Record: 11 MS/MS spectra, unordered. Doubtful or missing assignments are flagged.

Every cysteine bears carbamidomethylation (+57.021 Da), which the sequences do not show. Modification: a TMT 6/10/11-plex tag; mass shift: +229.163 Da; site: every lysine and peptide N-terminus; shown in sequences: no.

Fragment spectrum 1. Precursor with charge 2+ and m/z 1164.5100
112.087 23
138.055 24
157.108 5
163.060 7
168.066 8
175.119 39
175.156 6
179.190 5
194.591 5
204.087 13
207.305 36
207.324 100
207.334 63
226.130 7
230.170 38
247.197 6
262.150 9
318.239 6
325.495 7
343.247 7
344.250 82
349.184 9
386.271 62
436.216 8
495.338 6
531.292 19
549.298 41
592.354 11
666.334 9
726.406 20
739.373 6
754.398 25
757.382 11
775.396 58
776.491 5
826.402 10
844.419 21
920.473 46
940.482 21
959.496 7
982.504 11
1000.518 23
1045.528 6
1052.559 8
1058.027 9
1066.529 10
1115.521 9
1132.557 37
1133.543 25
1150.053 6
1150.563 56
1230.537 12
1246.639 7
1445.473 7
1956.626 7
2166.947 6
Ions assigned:
175.119 → y1+
262.150 → y2+
349.184 → y3+
436.216 → y4+
549.298 → y5+
775.396 → y7+
386.271 → b1+
754.398 → b4+
1230.537 → b8+
157.108 → y1-H2O+
531.292 → y5-H2O+
757.382 → y7-H2O+
844.419 → y8-H3PO4+
1000.518 → y9-H3PO4+
666.334 → b3-NH3+
920.473 → b6-H3PO4+
1132.557 → b8-H3PO4+
495.338 → a2+
726.406 → a4+
112.087 → imm R-NH3
230.170 → intact tag
1133.543 → b8-H3PO4+ iso1
Peptide call: RHCAPS[+79.9663]PDRS[+79.9663]PELSSSR
Confidence in the match: 99%
Residues whose order the peaks leave open: H2-A4, P5-D8, R9-S10, P11-E12

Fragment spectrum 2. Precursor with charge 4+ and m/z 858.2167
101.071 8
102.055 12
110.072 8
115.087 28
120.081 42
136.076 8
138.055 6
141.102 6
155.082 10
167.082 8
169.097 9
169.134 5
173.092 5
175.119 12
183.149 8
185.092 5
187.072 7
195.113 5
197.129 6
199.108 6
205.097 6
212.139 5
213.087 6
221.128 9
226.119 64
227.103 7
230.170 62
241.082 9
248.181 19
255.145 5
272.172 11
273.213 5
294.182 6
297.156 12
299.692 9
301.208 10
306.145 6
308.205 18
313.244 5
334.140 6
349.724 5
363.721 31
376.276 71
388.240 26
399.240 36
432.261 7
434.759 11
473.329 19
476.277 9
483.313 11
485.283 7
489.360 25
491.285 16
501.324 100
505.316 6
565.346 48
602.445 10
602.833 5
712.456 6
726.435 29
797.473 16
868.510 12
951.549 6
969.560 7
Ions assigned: no ion series assigned
Peptide call: unidentified

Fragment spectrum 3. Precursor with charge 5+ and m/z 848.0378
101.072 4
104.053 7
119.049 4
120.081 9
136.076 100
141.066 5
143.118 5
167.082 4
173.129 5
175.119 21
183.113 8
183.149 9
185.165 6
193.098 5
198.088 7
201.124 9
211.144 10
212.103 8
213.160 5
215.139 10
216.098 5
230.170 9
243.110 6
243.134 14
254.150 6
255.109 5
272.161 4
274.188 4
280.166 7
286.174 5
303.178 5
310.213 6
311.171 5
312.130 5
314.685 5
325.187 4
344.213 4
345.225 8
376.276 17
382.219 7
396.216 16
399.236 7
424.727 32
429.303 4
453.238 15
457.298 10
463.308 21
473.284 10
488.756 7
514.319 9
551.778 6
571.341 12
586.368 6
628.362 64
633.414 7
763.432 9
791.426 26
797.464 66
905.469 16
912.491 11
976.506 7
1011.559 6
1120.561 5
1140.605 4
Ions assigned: no ion series assigned
Peptide call: no confident match

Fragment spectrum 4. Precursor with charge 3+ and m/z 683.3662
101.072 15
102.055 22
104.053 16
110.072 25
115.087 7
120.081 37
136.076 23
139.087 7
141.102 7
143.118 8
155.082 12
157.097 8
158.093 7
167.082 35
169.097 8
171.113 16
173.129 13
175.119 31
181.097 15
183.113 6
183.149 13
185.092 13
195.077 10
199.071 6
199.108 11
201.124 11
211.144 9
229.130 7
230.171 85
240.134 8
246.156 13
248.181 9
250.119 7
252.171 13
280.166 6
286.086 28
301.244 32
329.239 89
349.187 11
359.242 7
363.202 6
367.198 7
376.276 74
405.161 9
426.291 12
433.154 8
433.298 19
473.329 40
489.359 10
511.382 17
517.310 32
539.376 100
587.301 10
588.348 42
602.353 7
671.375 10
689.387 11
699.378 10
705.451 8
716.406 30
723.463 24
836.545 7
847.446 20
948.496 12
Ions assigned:
175.119 → y1+
246.156 → y2+
359.242 → y3+
517.310 → y5+
588.348 → y6+
716.406 → y7+
847.446 → y8+
948.496 → y9+
329.239 → b1+
426.291 → b2+
539.376 → b3+
723.463 → b5+
836.545 → b6+
158.093 → y1-NH3+
229.130 → y2-NH3+
699.378 → y7-NH3+
705.451 → b5-H2O+
301.244 → a1+
511.382 → a3+
157.097 → internal-PS-CO
167.082 → internal-PS-H2O
171.113 → internal-PT-CO
173.129 → internal-SL-CO
181.097 → internal-PT-H2O
183.113 → internal-SL-H2O
183.149 → internal-PL-CO
185.092 → internal-PS
199.108 → internal-PT
201.124 → internal-SL
211.144 → internal-PL
101.072 → imm Q
104.053 → imm M
230.171 → intact tag
Peptide call: VPLPSLS[+79.9663]PTMQAGTIAR
Confidence in the match: 98%
Residues whose order the peaks leave open: P4-S5, S7-P8, G13-T14

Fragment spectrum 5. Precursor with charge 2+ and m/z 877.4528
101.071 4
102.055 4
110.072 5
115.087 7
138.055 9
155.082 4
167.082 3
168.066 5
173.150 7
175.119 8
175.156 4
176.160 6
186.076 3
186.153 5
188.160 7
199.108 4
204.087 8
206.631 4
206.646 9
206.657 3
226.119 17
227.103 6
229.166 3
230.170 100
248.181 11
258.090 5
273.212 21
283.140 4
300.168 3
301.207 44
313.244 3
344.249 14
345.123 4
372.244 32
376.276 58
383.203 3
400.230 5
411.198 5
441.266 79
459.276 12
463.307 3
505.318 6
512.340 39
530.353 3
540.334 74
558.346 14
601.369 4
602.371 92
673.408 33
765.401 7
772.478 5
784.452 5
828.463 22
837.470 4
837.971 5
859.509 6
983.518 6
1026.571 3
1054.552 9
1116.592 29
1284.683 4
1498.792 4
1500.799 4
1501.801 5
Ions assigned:
376.276 → y1+
505.318 → y2+
602.371 → y3+
673.408 → y4+
772.478 → y5+
859.509 → y6+
1116.592 → y8+
301.207 → b1+
372.244 → b2+
1284.683 → y10-H3PO4+
441.266 → b3-H3PO4+
540.334 → b4-H3PO4+
983.518 → b8-H3PO4+
1054.552 → b9-H3PO4+
273.212 → a1+
344.249 → a2+
828.463 → parent-H3PO4++
199.108 → internal-PE-CO
227.103 → internal-PE
258.090 → internal-PC
345.123 → internal-PCS
102.055 → imm E
230.170 → intact tag
Peptide call: AAS[+79.9663]VPCSVAPEK
Confidence in the match: 98%
Residues whose order the peaks leave open: S3-V4, P5-C6

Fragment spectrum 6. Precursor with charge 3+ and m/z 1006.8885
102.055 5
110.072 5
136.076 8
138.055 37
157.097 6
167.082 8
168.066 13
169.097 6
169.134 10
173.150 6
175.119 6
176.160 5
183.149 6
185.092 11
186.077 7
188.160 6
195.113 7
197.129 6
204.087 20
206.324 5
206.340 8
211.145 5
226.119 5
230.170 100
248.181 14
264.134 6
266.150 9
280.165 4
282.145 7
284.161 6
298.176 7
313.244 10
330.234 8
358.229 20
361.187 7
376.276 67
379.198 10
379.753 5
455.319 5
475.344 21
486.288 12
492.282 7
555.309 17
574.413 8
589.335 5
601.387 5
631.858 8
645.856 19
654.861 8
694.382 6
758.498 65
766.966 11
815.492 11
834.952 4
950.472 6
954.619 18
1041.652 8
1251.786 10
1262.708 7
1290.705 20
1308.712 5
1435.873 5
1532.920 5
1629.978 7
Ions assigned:
376.276 → y1+
475.344 → y2+
574.413 → y3+
758.498 → y5+
379.753 → y5++
954.619 → y7+
1041.652 → y8+
1251.786 → y10+
1435.873 → y12+
1532.920 → y13+
766.966 → y13++
1629.978 → y14+
815.492 → y14++
358.229 → b1+
486.288 → b2+
555.309 → b3-H3PO4+
1290.705 → b7-H3PO4+
645.856 → b7-H3PO4++
694.382 → b8-H3PO4++
834.952 → b11-H3PO4++
330.234 → a1+
157.097 → internal-PS-CO
167.082 → internal-PS-H2O
169.134 → internal-PV-CO
183.149 → internal-PL-CO
185.092 → internal-PS
195.113 → internal-PP
197.129 → internal-PV
211.145 → internal-PL
264.134 → internal-PPS-H2O
266.150 → internal-SPV-H2O
280.165 → internal-SPL-H2O
282.145 → internal-PPS
284.161 → internal-SPV
298.176 → internal-SPL
379.198 → internal-PPPS
455.319 → internal-KP
492.282 → internal-PPSPL
589.335 → internal-CAK
230.170 → intact tag
Peptide call: QQS[+79.9663]FCAKPPPSPLSPVPSVVK with an M+1 precursor
Confidence in the match: 99%
Residues whose order the peaks leave open: S3-K7, P10-S11, P12-L13, P15-V16, P17-S18

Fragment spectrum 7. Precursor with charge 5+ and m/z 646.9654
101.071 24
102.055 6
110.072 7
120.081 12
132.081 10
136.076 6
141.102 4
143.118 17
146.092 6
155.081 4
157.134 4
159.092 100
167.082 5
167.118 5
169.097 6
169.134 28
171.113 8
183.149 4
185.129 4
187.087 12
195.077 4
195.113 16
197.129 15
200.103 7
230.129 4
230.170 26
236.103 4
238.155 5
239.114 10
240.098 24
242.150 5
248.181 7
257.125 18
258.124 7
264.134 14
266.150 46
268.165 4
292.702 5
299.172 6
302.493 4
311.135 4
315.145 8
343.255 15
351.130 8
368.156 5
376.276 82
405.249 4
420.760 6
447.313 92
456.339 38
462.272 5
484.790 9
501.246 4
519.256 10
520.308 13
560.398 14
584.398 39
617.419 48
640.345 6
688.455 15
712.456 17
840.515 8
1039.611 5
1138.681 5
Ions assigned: no ion series assigned
Peptide call: none found

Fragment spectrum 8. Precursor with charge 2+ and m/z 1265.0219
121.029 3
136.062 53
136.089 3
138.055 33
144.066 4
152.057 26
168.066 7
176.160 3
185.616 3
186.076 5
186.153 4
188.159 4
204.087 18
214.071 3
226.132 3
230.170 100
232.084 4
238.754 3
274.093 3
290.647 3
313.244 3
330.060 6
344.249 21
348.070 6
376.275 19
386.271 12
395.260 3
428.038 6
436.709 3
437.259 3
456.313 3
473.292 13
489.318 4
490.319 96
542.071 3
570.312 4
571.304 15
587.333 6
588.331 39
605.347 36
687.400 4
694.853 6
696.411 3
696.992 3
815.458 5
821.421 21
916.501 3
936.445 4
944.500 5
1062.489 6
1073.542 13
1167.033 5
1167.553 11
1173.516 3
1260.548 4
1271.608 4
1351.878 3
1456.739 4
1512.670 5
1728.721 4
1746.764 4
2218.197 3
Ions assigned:
376.275 → y1+
490.319 → y2+
605.347 → y3+
821.421 → y5+
936.445 → y6+
386.271 → b1+
588.331 → b3+
687.400 → b4+
815.458 → b5+
944.500 → b6+
1073.542 → b7+
587.333 → y3-H2O+
1062.489 → y8-H3PO4+
571.304 → b3-NH3+
1271.608 → b9-H3PO4+
916.501 → a6+
230.170 → intact tag
Peptide call: RSDVQEES[+79.9663]EGS[+79.9663]DTDDNK
Confidence in the match: 99%
Residues whose order the peaks leave open: S2-D3, S8-S11, T13-D14

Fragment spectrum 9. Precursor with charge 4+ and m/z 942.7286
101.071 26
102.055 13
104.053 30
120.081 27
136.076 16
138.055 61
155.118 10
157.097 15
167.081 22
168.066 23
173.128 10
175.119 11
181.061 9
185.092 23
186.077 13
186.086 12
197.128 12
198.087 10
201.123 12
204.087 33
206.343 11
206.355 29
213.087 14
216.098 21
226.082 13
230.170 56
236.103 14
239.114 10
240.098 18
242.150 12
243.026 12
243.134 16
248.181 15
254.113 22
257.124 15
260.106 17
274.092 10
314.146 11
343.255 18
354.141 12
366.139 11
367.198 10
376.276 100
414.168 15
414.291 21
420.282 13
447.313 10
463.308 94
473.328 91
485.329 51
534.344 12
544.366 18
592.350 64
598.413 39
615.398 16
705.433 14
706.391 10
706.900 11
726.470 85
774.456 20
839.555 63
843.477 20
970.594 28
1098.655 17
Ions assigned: no ion series assigned
Peptide call: none found

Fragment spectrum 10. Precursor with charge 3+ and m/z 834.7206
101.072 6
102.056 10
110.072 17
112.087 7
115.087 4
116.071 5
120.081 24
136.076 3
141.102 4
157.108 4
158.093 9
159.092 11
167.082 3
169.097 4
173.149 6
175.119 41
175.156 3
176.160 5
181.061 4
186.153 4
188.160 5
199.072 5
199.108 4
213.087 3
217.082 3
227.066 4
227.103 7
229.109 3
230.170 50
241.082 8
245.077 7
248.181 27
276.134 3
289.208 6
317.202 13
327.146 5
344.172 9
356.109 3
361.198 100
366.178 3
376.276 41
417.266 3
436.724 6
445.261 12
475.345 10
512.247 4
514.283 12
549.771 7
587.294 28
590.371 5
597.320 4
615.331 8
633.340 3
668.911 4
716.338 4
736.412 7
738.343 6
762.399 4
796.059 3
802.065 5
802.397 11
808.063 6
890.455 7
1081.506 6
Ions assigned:
175.119 → y1+
361.198 → y2+
587.294 → y4+
716.338 → y5+
436.724 → y6++
549.771 → y8++
317.202 → b1+
445.261 → b2+
157.108 → y1-H2O+
158.093 → y1-NH3+
344.172 → y2-NH3+
1081.506 → y8-NH3+
514.283 → b3-H3PO4+
615.331 → b4-H3PO4+
762.399 → b5-H3PO4+
890.455 → b6-H3PO4+
289.208 → a1+
417.266 → a2+
802.065 → parent-H3PO4+++
199.072 → internal-SE-H2O
199.108 → internal-EP-CO
217.082 → internal-SE
227.103 → internal-EP
276.134 → internal-FQ
512.247 → internal-EPER
738.343 → internal-PEREPE
101.072 → imm Q
102.056 → imm E
112.087 → imm R-NH3
120.081 → imm F
159.092 → imm W
230.170 → intact tag
802.397 → parent-H3PO4+++ iso1
Peptide call: SQS[+79.9663]TFQLSSEPEREPEWR
Confidence in the match: 30%
Competing matches: SQSTFQLS[+79.9663]SEPEREPEWR, probability 30%; SQSTFQLSS[+79.9663]EPEREPEWR, probability 25%; SQST[+79.9663]FQLSSEPEREPEWR, probability 10%

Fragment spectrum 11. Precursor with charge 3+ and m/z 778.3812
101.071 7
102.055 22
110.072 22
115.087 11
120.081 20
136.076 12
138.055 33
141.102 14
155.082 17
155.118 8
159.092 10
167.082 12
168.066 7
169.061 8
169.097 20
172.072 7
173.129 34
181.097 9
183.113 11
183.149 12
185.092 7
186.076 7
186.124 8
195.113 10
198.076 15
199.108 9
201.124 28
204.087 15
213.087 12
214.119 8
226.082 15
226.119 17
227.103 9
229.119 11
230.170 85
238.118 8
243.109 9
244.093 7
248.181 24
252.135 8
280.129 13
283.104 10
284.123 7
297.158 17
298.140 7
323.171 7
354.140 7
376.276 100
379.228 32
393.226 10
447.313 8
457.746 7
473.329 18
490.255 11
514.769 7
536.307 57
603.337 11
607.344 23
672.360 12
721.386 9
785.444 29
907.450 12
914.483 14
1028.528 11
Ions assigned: no ion series assigned
Peptide call: no reliable match

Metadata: Taxon: Homo sapiens. The mass spectrometer was Q Exactive.